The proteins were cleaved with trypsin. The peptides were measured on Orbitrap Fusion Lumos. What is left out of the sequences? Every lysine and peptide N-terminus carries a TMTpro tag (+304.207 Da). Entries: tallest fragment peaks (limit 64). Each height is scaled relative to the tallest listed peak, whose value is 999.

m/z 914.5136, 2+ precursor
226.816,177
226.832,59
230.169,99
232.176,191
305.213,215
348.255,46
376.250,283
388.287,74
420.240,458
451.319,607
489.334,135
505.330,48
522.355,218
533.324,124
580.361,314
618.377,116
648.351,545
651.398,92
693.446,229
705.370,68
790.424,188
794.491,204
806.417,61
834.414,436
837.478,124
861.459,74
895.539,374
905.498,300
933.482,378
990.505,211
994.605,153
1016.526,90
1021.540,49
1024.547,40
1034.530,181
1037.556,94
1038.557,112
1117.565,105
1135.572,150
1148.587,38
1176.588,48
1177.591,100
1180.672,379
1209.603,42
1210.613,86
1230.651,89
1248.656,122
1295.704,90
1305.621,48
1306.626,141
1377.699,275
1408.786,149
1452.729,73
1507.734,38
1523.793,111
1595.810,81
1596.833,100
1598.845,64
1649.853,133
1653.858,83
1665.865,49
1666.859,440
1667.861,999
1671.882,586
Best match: DIDGEVTTLEK (secure, 99%)
Theoretical neutral mass: 1827.0123 Da; Mass error: +0.2 ppm; Share of listed intensity explained: 52%; Stretches of unproven order: none
Fragment annotation:
226.816,177 = n/a
226.832,59 = n/a
230.169,99 = n/a
232.176,191 = n/a
305.213,215 = whole tag
348.255,46 = n/a
376.250,283 = n/a
388.287,74 = n/a
420.240,458 = b1
451.319,607 = y1
489.334,135 = n/a
505.330,48 = a2
522.355,218 = n/a
533.324,124 = b2
580.361,314 = y2
618.377,116 = n/a
648.351,545 = b3
651.398,92 = n/a
693.446,229 = y3
705.370,68 = b4
790.424,188 = n/a
794.491,204 = y4
806.417,61 = a5
834.414,436 = b5
837.478,124 = n/a
861.459,74 = n/a
895.539,374 = y5
905.498,300 = prec-H2O^2+
933.482,378 = b6
990.505,211 = n/a
994.605,153 = y6
1016.526,90 = b7-H2O
1021.540,49 = n/a
1024.547,40 = n/a
1034.530,181 = b7
1037.556,94 = n/a
1038.557,112 = n/a
1117.565,105 = b8-H2O
1135.572,150 = b8
1148.587,38 = n/a
1176.588,48 = n/a
1177.591,100 = n/a
1180.672,379 = y8
1209.603,42 = n/a
1210.613,86 = n/a
1230.651,89 = b9-H2O
1248.656,122 = b9
1295.704,90 = y9
1305.621,48 = n/a
1306.626,141 = n/a
1377.699,275 = b10
1408.786,149 = y10
1452.729,73 = n/a
1507.734,38 = n/a
1523.793,111 = n/a
1595.810,81 = n/a
1596.833,100 = n/a
1598.845,64 = n/a
1649.853,133 = n/a
1653.858,83 = n/a
1665.865,49 = n/a
1666.859,440 = n/a
1667.861,999 = n/a
1671.882,586 = n/a
Another precursor seems to contribute: ALEGDAEWEAK/2 at m/z 913.99, with 489.33 [b2]; 522.36 [y2]; 618.38 [b3]; 651.40 [y3]; 790.42 [b5]; 837.48 [y4]; 861.46 [b6]; 990.51 [b7]; 1037.56 [y6]; 1176.59 [b8]; 1209.60 [y8]; 1305.62 [b9]